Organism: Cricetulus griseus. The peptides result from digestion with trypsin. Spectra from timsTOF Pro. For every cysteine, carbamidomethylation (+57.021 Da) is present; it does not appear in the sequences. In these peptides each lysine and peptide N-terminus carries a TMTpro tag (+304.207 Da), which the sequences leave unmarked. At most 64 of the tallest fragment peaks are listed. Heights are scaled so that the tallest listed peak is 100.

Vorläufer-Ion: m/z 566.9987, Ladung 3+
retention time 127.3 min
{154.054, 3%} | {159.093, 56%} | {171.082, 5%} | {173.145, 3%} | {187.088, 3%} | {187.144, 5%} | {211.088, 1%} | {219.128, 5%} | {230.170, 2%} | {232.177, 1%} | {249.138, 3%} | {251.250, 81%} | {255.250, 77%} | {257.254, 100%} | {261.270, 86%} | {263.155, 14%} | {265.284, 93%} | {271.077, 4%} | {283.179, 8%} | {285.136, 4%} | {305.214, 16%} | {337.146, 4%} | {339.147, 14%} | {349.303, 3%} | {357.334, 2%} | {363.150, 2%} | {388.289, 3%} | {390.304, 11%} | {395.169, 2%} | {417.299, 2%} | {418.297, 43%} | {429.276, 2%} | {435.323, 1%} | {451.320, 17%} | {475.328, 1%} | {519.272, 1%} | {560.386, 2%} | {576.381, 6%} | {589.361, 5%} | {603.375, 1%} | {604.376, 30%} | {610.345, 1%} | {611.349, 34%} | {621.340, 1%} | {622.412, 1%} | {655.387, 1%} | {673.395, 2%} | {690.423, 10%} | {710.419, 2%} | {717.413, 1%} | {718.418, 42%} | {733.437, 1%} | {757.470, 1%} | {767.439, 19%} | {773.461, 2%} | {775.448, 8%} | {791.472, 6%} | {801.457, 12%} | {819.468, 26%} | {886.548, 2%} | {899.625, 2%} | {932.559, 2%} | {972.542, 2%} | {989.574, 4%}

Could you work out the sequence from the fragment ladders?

Taking the precursor at m/z 566.9987 with its charge of 3+, we get a neutral mass of 1697.974 Da.

From the C-terminus, the y series, with water plus one proton (19.018) as its origin:
y1 451.320: +432.302 = K(+304.21)
y2 611.349: +160.029 = C(+57.02)
y3 710.419: +99.070 = V
y4 767.439: +57.020 = G
The last y ion falls 931.54 short of MH+, which corresponds to a stretch that the mass alone does not identify

b ladder from the N-terminus, baseline proton = 1.007:
b1 418.297: +417.290 = L/I with the terminal +304.21
b2 604.376: +186.079 = W
b3 718.418: +114.042 = N
b4 819.468: +101.050 = T
b5 932.559: +113.091 = L/I
b6 989.574: +57.015 = G
Step from the final b ion to the whole peptide (MH+ - H2O): 691.40 = a stretch that the mass alone does not identify

The matched sequence, LWNTLGVCK, has a theoretical mass of 1697.978 Da. The masses do not tell L from I, so that choice is not read from the ladders.

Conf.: confident, 99%
Assignments: [(451.320, "y1"), (611.349, "y2"), (710.419, "y3"), (767.439, "y4"), (418.297, "b1"), (604.376, "b2"), (718.418, "b3"), (819.468, "b4"), (932.559, "b5"), (989.574, "b6"), (801.457, "b4-H2O"), (972.542, "b6-NH3"), (390.304, "a1"), (576.381, "a2"), (690.423, "a3"), (791.472, "a4"), (159.093, "imm W"), (305.214, "whole tag")]